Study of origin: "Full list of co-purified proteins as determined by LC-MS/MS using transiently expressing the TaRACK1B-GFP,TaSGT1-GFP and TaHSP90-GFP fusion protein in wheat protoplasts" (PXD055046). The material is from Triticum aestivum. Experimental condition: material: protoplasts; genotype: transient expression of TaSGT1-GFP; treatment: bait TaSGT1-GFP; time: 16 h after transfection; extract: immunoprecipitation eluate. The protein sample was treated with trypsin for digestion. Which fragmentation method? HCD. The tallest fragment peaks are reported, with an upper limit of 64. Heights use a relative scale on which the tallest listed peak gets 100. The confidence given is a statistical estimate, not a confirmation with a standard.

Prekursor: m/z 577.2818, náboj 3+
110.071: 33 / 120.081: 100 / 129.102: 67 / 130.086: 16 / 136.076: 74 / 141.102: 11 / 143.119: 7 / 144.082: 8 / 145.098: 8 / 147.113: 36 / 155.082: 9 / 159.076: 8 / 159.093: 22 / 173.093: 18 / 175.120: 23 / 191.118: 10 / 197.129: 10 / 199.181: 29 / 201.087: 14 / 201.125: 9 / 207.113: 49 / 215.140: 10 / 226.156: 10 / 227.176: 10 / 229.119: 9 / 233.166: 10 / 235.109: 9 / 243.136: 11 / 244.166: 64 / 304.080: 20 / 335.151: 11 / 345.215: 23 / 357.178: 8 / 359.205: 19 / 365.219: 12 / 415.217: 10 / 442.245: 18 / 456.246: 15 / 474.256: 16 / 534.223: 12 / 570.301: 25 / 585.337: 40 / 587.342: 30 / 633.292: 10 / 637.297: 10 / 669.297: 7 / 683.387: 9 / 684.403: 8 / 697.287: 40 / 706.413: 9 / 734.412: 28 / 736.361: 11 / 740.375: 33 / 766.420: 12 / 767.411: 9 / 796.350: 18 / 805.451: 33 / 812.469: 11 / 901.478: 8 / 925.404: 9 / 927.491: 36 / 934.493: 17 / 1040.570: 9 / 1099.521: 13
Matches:
1. M(+15.99)KEEYVEAFLETPK: confident, 99%
Modified residues: oxidation on M1 | Chemical formula: C78H120N16O26S | Theoretical neutral mass: 1728.8280 Da | Intensity explained: 53% | Bonds covered: 10 of 13 | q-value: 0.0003
Interpreted peaks:
y1	147.113
y2	244.166
y3	345.215
y4	474.256
y5	587.342
y6	734.412
y7	805.451
y8	934.493
b4	534.223
b5	697.287
b6	796.350
b7	925.404
y1-H2O	129.102
y1-NH3	130.086
y2-H2O	226.156
y4-H2O	456.246
y4-NH3 2+	229.119
b5-CH4SO	633.292
a5	669.297
int EA-CO	173.093
int EA	201.087
int LE-CO	215.140
int LE	243.136
F immonium	120.081
Y immonium	136.076